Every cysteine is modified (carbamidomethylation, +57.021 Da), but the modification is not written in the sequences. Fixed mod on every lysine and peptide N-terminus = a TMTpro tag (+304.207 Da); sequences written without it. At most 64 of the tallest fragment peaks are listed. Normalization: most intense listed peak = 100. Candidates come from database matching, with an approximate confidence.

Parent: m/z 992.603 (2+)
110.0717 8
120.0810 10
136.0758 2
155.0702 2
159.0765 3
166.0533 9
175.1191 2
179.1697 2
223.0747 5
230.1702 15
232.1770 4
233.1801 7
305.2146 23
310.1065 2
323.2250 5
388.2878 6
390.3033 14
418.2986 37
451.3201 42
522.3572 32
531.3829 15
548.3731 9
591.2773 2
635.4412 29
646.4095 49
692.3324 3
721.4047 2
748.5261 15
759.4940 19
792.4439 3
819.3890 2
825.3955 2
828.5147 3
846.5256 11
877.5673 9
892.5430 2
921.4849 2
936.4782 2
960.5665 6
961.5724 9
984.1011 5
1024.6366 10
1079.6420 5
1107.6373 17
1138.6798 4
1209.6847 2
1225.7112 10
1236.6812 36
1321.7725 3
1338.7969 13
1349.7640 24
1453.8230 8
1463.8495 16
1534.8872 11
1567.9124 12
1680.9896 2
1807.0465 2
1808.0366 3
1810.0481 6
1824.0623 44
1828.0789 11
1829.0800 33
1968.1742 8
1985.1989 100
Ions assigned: 451.32 [y1 +K], 522.36 [y2 +A], 635.44 [y3 +L], 748.53 [y4 +I], 877.57 [y5 +E], 1024.64 [y6 +F], 1138.68 [y7 +N], 1225.71 [y8 +S], 1338.80 [y9 +L], 1453.82 [y10 +D], 418.30 [b1 +I], 531.38 [b2 +L], 646.41 [b3 +D], 759.49 [b4 +L], 846.53 [b5 +S], 960.57 [b6 +N], 1107.64 [b7 +F], 1236.68 [b8 +E], 1349.76 [b9 +I], 1321.77 [y9-NH3], 828.51 [b5-H2O], 390.30 [a1], 1079.64 [a7], 120.08 [imm F], 305.21 [tag ion]
Leading candidate: ILDLSNFEILAK
Confidence in the match: 99%
Lower-ranked matches: -
Mods: only the fixed ones; Elemental formula: C80[13C]14H156N16[15N]4O25; Theoretical neutral mass: 1983.1902 Da; Matched intensity: 55%; Taxon: Python bivittatus; Neutral mass: 1983.191 Da

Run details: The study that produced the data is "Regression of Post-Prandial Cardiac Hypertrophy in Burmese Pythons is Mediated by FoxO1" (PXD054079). Sample species: Python bivittatus. Conditions of this sample: material: heart ventricle tissue; mixed: pooled feeding timepoints (TMT multiplex). Digested with trypsin. The mass spectrometer was Q Exactive HF-X. Fragments with a clear isotope pattern were recalculated as singly charged ions.